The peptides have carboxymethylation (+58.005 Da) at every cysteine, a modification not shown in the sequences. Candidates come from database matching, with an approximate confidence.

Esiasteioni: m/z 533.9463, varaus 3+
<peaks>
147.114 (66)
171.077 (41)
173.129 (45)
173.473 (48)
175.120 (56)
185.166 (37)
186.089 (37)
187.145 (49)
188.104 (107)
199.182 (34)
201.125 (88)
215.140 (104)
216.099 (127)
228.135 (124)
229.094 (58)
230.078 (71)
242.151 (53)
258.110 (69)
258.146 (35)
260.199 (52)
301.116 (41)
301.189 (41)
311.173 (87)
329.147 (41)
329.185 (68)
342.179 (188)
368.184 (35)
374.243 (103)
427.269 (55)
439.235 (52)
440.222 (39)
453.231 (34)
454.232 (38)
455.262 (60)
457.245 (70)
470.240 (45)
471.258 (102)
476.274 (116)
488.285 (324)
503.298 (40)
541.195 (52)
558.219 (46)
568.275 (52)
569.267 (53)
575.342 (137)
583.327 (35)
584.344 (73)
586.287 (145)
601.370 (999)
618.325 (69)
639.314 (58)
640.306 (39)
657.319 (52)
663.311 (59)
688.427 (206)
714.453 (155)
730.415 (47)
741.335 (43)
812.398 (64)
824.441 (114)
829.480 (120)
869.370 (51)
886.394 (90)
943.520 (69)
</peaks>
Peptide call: NTLQEANDILNNLK
ID confidence: 90%
Modifications: none
Molecular formula: C67H114N20O25
Calculated monoisotopic mass: 1598.8264 Da
Backbone bonds with an ion: 12 of 13
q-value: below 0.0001
Ion assignments: 147.114: y1+, 186.089: int(AN), 187.145: int(TL-CO), 188.104: a2+, 215.140: int(TL), 216.099: b2+, 229.094: int(NN), 230.078: int(ND), 242.151: int(LQ), 258.110: int(QE), 260.199: y2+, 301.116: int(AND), 301.189: y5++, 311.173: b3-H2O+, 329.147: int(QEA), 329.185: b3+, 342.179: int(LNN), 374.243: y3+, 439.235: b4-H2O+, 455.262: int(ILNN), 457.245: b4+, 471.258: y4-NH3+, 488.285: y4+, 568.275: b5-H2O+, 584.344: y5-NH3+, 586.287: b5+, 601.370: y5+, 639.314: b6-H2O+, 657.319: b6+, 714.453: y6+, 829.480: y7+, 869.370: b8-NH3+, 886.394: b8+, 943.520: y8+
Another precursor seems to contribute: LNQNLNDVLVSLEK, charge 3, m/z 533.63; its peaks: 228.135: b2+, 470.240: b4+, 476.274: y4+, 575.342: y5+, 583.327: b5+, 688.427: y6+, 812.398: b7+

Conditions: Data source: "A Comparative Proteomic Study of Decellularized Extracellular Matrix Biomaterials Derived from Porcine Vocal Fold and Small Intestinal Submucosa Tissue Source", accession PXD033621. Organism of origin: Sus scrofa. The sample: material: vocal fold; treatment: decellularized. Protein cleavage by trypsin. What were the spectra measured on? Orbitrap Fusion.